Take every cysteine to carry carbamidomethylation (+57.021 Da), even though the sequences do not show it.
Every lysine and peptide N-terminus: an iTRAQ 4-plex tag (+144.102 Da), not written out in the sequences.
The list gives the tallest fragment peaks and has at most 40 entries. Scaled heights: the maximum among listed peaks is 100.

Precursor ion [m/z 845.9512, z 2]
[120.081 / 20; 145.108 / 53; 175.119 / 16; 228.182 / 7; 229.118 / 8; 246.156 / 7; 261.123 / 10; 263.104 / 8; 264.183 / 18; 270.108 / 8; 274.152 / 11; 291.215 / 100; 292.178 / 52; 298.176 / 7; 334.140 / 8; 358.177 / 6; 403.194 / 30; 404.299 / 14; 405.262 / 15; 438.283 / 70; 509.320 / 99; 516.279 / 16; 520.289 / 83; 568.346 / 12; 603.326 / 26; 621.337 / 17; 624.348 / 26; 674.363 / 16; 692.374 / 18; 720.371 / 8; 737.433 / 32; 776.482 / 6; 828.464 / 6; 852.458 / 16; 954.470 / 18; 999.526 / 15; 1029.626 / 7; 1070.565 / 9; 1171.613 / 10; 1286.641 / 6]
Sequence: FLDTAFDLDAFK 99%
Mods: only the fixed ones
Molecular formula: C75[13C]6H119N15[15N]2O22
Calculated mass: 1689.8858 Da
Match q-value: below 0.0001
Taxon: Mus musculus
Measured neutral mass: 1689.888 Da
Residues the ladder does not order: none
Fragment ions:
120.081  Imm-F
145.108  whole tag
229.118  internal LD
263.104  internal FD
264.183  a1
291.215  y1
292.178  b1
334.140  internal AFD
405.262  b2
438.283  y2
509.320  y3
520.289  b3
603.326  b4-H2O
621.337  b4
624.348  y4
674.363  b5-H2O
692.374  b5
737.433  y5
852.458  y6
954.470  b7
999.526  y7
1070.565  y8
1171.613  y9
1286.641  y10

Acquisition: Species: Mus musculus. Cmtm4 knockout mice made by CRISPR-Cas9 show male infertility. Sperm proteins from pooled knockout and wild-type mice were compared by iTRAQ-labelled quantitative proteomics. Conditions of this sample: material: sperm; itraq mix: Cmtm4 knockout and wild type. The digest was prepared with trypsin. The experiment used Q Exactive as its mass spectrometer.